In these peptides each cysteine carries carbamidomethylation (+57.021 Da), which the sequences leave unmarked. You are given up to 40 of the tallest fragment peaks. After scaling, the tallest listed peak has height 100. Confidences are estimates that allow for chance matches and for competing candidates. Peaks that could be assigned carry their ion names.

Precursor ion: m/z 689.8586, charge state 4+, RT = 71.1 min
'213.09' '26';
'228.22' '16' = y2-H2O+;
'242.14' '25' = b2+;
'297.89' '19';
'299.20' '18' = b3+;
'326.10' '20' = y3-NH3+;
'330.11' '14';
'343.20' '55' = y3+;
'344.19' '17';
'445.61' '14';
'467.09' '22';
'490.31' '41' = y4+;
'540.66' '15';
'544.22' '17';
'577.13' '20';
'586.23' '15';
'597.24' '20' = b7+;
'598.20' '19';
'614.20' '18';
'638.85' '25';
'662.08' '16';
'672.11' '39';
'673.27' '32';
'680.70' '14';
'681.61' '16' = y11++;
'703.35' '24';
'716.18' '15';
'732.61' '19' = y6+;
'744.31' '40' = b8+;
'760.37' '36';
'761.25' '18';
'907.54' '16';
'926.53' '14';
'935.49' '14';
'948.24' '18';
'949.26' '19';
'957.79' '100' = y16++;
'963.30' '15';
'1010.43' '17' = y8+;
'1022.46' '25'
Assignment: IQGIGAGFVPDILNTEVYDEIFPVK, carrying a sodium ion in place of a proton (+21.982 Da) at an undetermined site
Match confidence: possible
Runners-up: nothing close
Neutral mass: 2755.405 Da

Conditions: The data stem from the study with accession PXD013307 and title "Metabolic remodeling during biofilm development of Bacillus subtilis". Sample source (organism): Bacillus subtilis subsp. subtilis NCIB 3610 = ATCC 6051 = DSM 10. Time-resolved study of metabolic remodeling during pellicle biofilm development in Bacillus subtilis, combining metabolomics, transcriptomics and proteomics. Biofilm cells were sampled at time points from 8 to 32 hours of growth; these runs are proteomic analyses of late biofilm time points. Sample conditions: strain: NCIB 3610; material: pellicle biofilm cells; time: 28 h. The digest was prepared with trypsin. Fragmentation was carried out by HCD. Fragment masses are of low resolution, good to about 0.5 m/z.